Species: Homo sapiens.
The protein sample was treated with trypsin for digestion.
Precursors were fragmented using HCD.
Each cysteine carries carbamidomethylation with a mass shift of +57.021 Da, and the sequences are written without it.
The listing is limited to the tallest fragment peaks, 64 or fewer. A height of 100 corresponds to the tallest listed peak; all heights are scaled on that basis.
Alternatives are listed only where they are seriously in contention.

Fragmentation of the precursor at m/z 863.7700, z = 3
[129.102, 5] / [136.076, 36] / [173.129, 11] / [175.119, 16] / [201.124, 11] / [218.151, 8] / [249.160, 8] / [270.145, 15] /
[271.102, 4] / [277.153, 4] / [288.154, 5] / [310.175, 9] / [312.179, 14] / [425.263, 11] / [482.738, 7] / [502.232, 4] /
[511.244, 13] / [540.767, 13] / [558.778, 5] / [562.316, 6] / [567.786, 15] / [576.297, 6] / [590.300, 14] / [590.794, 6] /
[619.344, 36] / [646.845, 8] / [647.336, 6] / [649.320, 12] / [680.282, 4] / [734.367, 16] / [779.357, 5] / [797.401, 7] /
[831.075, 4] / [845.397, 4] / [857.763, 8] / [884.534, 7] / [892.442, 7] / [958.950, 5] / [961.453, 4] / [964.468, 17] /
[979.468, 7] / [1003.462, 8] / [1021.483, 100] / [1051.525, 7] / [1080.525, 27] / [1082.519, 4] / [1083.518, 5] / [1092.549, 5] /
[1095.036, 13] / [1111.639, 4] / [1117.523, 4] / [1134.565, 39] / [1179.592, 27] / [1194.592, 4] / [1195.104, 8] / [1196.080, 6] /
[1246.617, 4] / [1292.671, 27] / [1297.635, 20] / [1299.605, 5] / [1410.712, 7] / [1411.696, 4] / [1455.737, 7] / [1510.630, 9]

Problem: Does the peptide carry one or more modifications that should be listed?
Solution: No, nothing to report.

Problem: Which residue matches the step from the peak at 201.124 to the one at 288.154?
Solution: Observed difference: 87.030. Matching residue: serine (S). Residue mass: 87.032.

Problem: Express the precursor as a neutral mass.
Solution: 2588.288 Da, the result of (m/z minus 1.00728) times 3.

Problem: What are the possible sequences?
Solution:
#1 VTSLSGKEYDVLYLGTEDGHLHR [near certain, 99%]

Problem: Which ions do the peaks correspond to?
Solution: 136.08: imm(Y) | 173.13: a(2) | 175.12: y(1) | 201.12: b(2) | 249.16: int. LY-28 | 270.15: b(3)-18 | 277.15: int. LY | 288.15: b(3) | 310.18: y(5)^2+ | 312.18: y(2) | 425.26: y(3) | 482.74: y(8)^2+ | 511.24: y(9)^2+ | 540.77: b(10)^2+ | 558.78: y(10)-18^2+ | 562.32: y(4) | 567.79: y(10)^2+ | 590.30: b(11)^2+ | 619.34: y(5) | 646.85: b(12)^2+ | 649.32: y(11)^2+ | 734.37: y(6) | 845.40: y(7)-18 | 857.76: parent-18^3+ | 964.47: y(8) | 1003.46: y(9)-18 | 1021.48: y(9) | 1051.53: y(18)^2+ | 1080.53: b(10) | 1095.04: y(19)^2+ | 1134.57: y(10) | 1179.59: b(11) | 1195.10: y(21)^2+ | 1292.67: b(12) | 1297.64: y(11) | 1410.71: y(12) | 1455.74: b(13)

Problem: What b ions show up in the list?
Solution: b2, b3, b10, b11, b12 and b13.

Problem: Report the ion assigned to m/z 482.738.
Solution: m/z 482.738 = y(8)^2+; the last 8 residues (TEDGHLHR), charge 2+.

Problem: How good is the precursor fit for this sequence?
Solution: By calculation the m/z is 863.7696, which means an error of +0.4 ppm.